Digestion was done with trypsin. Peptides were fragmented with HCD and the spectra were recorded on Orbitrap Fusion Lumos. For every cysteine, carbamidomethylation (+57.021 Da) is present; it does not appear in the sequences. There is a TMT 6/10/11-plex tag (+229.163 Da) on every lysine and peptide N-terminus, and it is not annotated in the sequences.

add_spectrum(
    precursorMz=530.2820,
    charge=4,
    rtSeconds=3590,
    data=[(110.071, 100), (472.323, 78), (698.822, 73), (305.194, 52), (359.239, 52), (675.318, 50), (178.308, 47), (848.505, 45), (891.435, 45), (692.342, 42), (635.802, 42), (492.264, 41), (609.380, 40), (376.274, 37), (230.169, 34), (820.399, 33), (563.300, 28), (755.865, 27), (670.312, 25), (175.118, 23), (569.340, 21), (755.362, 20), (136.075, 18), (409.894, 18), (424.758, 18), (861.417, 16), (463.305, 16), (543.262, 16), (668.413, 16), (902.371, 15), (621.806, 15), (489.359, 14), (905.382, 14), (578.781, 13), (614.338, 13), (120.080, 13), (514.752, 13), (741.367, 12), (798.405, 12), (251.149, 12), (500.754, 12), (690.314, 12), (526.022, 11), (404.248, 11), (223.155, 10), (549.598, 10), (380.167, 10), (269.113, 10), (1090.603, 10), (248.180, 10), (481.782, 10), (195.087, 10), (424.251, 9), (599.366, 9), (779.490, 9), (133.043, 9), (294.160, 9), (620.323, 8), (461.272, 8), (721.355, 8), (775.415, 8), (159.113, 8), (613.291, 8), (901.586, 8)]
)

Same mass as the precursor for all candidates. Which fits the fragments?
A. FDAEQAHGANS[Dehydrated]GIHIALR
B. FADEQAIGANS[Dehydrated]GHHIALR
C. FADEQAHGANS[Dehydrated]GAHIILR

Which one? A, FDAEQAHGANS[Dehydrated]GIHIALR. b and y ions matched to peaks: 25 for A, 13 for B and 18 for C.

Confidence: probable
Assignments:
- 175.12: y1
- 359.24: y3
- 472.32: y4
- 609.38: y5
- 305.19: y5(2+)
- 779.49: y7
- 848.51: y8
- 424.76: y8(2+)
- 481.78: y9(2+)
- 1090.60: y11
- 614.34: y12(2+)
- 409.89: y12(3+)
- 492.26: b2
- 563.30: b3
- 692.34: b4
- 820.40: b5
- 891.44: b6
- 514.75: b7(2+)
- 543.26: b8(2+)
- 578.78: b9(2+)
- 635.80: b10(2+)
- 670.31: b11(2+)
- 698.82: b12(2+)
- 755.36: b13(2+)
- 549.60: b14(3+)
- 690.31: b12-NH3(2+)
- 526.02: precursor-NH3(4+)
- 195.09: int. HG
- 223.16: int. IH-CO
- 251.15: int. IH
- 380.17: int. HGAN
- 110.07: imm(H)
- 120.08: imm(F)
- 230.17: cleaved tag
- 755.87: b13(2+) iso1